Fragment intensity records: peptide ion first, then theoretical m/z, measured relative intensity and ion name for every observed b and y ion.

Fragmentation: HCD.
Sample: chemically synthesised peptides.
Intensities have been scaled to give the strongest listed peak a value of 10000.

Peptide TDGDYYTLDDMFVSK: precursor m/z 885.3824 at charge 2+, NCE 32
(147.113,995) = y1
(217.082,5762) = b2
(234.145,5303) = y2
(274.103,1931) = b3
(333.213,3096) = y3
(389.130,7104) = b4
(480.282,3203) = y4
(552.194,1899) = b5
(611.322,2683) = y5
(715.257,561) = b6
(726.349,2039) = y6
(777.345,177) = y13^2
(841.376,4470) = y7
(929.389,210) = b8
(954.460,4556) = y8
(1055.508,10000) = y9
(1159.443,198) = b10
(1218.571,6299) = y10
(1381.634,1973) = y11
(1496.661,362) = y12
(1553.683,801) = y13

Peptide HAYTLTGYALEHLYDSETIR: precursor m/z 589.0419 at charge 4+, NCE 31
(175.119,4395) = y1
(209.103,3420) = b2
(288.203,3042) = y2
(372.167,2100) = b3
(389.251,2917) = y3
(473.214,6245) = b4
(518.293,927) = y4
(567.283,6470) = y9^2
(586.298,5796) = b5
(605.325,4050) = y5
(631.804,1992) = y10^2
(679.330,827) = b12^2
(687.346,1013) = b6
(688.346,5557) = y11^2
(720.352,4187) = y6
(723.865,10000) = y12^2
(744.367,4182) = b7
(805.396,3516) = y13^2
(833.907,8423) = y14^2
(883.416,8569) = y7
(884.431,6519) = y15^2
(996.500,5581) = y8
(1133.559,3738) = y9
(1262.601,1121) = y10

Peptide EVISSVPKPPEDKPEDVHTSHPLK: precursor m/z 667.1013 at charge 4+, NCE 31
(147.113,1724) = y1
(228.134,199) = y6^3
(229.118,5908) = b2
(260.197,399) = y2
(342.202,804) = b3
(357.250,2646) = y3
(410.227,820) = y7^2
(429.234,247) = b4
(459.761,2522) = y8^2
(494.309,291) = y4
(576.957,293) = y15^3
(581.341,355) = y5
(581.796,772) = y10^2
(609.307,7266) = y16^3
(630.323,2668) = y11^2
(652.006,634) = y17^3
(682.388,1318) = y6
(684.357,4023) = y18^3
(694.370,996) = y12^2
(717.380,1033) = y19^3
(746.390,2119) = y20^3
(751.884,417) = y13^2
(775.401,8140) = y21^3
(813.096,5083) = y22^3
(819.447,671) = y7
(864.931,1444) = y15^2
(913.458,10000) = y16^2
(918.516,448) = y8
(977.505,521) = y17^2
(1026.031,2585) = y18^2
(1259.638,704) = y11

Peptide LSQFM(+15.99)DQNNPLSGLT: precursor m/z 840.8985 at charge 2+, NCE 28
(120.066,640) = y1
(201.123,299) = b2
(233.150,1646) = y2
(290.171,460) = y3
(329.182,1036) = b3
(377.203,1349) = y4
(476.250,1018) = b4
(490.287,102) = y5
(587.340,4695) = y6
(623.286,1754) = b5
(701.383,483) = y7
(738.313,985) = b6
(815.426,151) = y8
(866.371,1172) = b7
(980.414,1156) = b8
(1058.511,247) = y10
(1094.457,10000) = b9
(1191.510,251) = b10
(1205.547,172) = y11
(1304.594,955) = b11
(1391.626,360) = b12
(1448.647,1100) = b13